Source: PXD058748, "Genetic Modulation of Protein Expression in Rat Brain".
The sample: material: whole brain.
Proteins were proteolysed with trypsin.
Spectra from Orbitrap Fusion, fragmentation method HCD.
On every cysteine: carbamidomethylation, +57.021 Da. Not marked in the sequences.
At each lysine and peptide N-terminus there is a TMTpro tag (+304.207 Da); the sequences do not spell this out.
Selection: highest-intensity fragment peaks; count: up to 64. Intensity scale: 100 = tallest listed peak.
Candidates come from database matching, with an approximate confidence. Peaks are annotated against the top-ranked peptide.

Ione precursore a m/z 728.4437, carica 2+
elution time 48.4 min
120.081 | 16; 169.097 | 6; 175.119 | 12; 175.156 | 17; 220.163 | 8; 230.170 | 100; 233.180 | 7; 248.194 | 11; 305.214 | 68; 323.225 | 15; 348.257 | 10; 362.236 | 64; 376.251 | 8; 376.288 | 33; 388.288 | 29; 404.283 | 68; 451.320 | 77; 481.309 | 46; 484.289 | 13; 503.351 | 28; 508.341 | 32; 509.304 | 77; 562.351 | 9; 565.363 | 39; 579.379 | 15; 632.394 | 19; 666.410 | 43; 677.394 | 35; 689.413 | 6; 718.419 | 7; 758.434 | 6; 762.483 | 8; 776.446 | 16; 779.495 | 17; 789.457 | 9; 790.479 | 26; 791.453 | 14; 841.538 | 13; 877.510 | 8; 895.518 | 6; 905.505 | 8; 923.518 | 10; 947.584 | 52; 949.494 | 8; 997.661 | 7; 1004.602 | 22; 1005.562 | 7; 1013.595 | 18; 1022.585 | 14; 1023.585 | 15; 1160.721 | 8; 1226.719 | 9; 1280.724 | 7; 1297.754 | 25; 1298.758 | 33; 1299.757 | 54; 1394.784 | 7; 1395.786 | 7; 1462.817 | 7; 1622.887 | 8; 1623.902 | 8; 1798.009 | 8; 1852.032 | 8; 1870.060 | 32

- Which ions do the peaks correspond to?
  y1 +K 451.320 | y2 +Q 579.379 | y3 +S 666.410 | y4 +L 779.495 | y6 +PA 947.584 | b1 +G 362.236 | b2 +F 509.304 | b4 +PA 677.394 | b5 +L 790.479 | b6 +S 877.510 | b7 +Q 1005.562 | y2-NH3 562.351 | a2 481.309 | a5 762.483 | imm F 120.081 | whole tag 305.214

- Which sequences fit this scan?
  GFPALSQK
Match probability: 0.99

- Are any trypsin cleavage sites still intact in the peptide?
  The peptide contains none.

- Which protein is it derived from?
  Protein numb homolog (Numb, Q2LC84), residues 278 to 285; the same sequence is also encoded elsewhere (other genes: 2).

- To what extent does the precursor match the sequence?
  Calculated m/z 728.4444 implies an error of -1.0 ppm.